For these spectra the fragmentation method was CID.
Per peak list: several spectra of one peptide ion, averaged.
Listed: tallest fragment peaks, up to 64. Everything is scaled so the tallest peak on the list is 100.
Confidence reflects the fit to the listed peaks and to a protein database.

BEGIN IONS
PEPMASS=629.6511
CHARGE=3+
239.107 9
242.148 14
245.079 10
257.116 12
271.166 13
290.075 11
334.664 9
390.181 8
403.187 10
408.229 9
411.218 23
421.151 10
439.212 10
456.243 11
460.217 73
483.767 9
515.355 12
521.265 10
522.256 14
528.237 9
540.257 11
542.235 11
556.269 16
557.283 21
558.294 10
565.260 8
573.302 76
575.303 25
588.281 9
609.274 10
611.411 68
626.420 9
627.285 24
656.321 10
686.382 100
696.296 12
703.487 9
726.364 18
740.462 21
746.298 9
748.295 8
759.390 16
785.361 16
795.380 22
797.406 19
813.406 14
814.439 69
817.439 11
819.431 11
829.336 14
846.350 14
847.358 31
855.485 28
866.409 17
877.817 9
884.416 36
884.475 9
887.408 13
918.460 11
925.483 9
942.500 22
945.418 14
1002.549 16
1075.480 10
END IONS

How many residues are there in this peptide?
The peptide is 16 residues long.

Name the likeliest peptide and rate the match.
QIN[Deamidated]VTC[Carbamidomethyl]EVQQLLGNNR (prob. 98%)

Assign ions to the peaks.
460.217 is y4; 573.302 is y5 +L; 686.382 is y6 +L; 814.439 is y7 +Q; 942.500 is y8 +Q; 242.148 is b2 +QI; 456.243 is b4 +N[Deamidated]V; 557.283 is b5 +T; 846.350 is b7 +C[Carbamidomethyl]E; 945.418 is b8 +V; 556.269 is y5-NH3; 797.406 is y7-NH3; 925.483 is y8-NH3; 439.212 is b4-NH3; 540.257 is b5-NH3; 829.336 is b7-NH3; 257.116 is internal QQ; 290.075 is internal C[Carbamidomethyl]E; 558.294 is b5 isotope

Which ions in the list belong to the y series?
y4, y5, y6, y7 and y8.

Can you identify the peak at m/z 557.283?
m/z 557.283: b5, the first 5 residues (QINVT), charge 1+.

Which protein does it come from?
ATP synthase subunit beta, chloroplastic (atpB, P00827), residues 58 to 73.